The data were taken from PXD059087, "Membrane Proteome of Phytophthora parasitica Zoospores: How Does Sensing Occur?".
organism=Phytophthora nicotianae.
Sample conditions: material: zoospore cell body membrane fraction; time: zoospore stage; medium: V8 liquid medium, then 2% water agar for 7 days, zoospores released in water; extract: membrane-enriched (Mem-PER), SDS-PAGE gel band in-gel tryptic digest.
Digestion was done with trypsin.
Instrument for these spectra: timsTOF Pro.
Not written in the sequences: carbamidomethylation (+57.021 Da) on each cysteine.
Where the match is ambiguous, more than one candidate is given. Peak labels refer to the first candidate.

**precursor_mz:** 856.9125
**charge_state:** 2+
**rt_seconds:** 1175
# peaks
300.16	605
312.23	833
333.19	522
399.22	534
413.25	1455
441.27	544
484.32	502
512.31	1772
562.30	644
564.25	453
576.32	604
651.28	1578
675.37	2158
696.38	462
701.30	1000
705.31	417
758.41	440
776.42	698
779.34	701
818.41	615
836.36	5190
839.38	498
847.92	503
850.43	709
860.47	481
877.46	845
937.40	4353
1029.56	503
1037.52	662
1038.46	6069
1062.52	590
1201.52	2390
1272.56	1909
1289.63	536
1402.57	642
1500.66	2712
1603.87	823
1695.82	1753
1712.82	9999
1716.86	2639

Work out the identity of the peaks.
300.16	int. VEA
312.23	b3
441.27	b4
484.32	a5
512.31	b5
564.25	y5
651.28	y6
675.37	b6
701.30	y13^2
758.41	b7-H2O
776.42	b7
779.34	y7
836.36	y8
847.92	parent-H2O^2
877.46	b8
937.40	y9
1038.46	y10
1201.52	y11
1272.56	y12
1500.66	y14
1712.82	parent

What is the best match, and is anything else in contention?
#1 VIVEAYTTGQSCAADK - 99%